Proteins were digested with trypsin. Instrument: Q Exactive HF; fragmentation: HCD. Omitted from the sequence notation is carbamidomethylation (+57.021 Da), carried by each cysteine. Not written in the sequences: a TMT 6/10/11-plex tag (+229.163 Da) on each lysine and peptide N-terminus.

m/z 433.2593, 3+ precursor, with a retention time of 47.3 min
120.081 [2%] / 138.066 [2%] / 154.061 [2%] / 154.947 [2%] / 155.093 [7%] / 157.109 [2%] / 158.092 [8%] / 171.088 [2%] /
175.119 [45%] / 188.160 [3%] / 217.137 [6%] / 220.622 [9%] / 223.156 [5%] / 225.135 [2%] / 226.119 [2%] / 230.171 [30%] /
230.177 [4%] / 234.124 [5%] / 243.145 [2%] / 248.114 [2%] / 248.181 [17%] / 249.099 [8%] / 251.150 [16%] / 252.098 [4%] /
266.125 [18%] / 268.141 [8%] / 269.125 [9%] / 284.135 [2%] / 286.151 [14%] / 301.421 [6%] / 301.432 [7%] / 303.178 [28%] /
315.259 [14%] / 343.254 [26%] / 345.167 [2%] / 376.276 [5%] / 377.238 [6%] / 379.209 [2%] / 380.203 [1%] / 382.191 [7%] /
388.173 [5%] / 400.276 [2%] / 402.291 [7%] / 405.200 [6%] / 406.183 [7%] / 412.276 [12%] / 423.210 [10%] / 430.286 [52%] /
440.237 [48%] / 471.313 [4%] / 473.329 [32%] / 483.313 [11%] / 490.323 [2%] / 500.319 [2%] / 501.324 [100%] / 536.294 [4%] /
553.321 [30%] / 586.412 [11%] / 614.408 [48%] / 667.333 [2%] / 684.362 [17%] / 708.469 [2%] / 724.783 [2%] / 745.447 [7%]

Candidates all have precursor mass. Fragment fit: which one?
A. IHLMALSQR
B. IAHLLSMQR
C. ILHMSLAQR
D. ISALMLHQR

D = ISALMLHQR.

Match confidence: firm, 99%
Annotation:
y1+	175.119
y2+	303.178
y3+	440.237
y3++	220.622
y4+	553.321
y5+	684.362
b1+	343.254
b2+	430.286
b3+	501.324
b4+	614.408
b5+	745.447
y1-H2O+	157.109
y1-NH3+	158.092
y2-NH3+	286.151
y3-NH3+	423.210
y4-NH3+	536.294
y5-NH3+	667.333
b2-H2O+	412.276
b3-H2O+	483.313
a1+	315.259
a2+	402.291
a3+	473.329
a4+	586.412
LH-CO internal	223.156
LH internal	251.150
HQ internal	266.125
LHQ internal	379.209
MLH internal	382.191
tag ion	230.171